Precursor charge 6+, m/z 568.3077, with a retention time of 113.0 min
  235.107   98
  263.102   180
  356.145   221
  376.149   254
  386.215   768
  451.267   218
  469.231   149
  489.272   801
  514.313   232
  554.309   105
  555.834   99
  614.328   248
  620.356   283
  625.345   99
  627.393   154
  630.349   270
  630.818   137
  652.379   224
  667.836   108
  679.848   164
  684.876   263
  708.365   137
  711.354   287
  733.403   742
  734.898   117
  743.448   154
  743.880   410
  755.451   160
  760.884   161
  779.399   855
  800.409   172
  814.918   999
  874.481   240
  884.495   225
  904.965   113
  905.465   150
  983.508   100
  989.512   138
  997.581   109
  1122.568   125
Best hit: KGHAAGGPFDAIHVGAAAPTLPEELLEQLKPGGR
Confidence: fairly confident
Alternatives: none in contention
Calculated mass: 3403.8001 Da | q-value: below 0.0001 | Taxon: Nematostella vectensis | Order not fixed by the main ion series: K1-I12, H13-V14, P19-L21, P31-R34
Assigned peaks:
* 814.918 = b18^2
* 779.399 = b17^2
* 489.272 = y13^3
* 386.215 = y4
* 733.403 = y13^2
* 743.880 = b16^2
* 711.354 = int PEELLE
* 620.356 = y11^2
* 684.876 = y12^2
* 514.313 = y5
* 884.495 = y8
* 356.145 = int PEE
* 263.102 = int FD
* 679.848 = b14^2
* 755.451 = y7
* 627.393 = y6
* 905.465 = b20-18^2 iso1
* 469.231 = int LPEE
* 708.365 = b15^2
* 1122.568 = b12
* 904.965 = b20-18^2
* 997.581 = y9
* 555.834 = y10^2
* 235.107 = int FD-28

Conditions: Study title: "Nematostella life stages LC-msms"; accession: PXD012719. Origin (species): Nematostella vectensis. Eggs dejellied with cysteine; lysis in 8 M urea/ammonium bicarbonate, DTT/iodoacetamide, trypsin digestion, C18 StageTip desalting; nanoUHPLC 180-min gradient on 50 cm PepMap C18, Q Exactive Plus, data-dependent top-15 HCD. Protease: trypsin. Peptide fragmentation: HCD.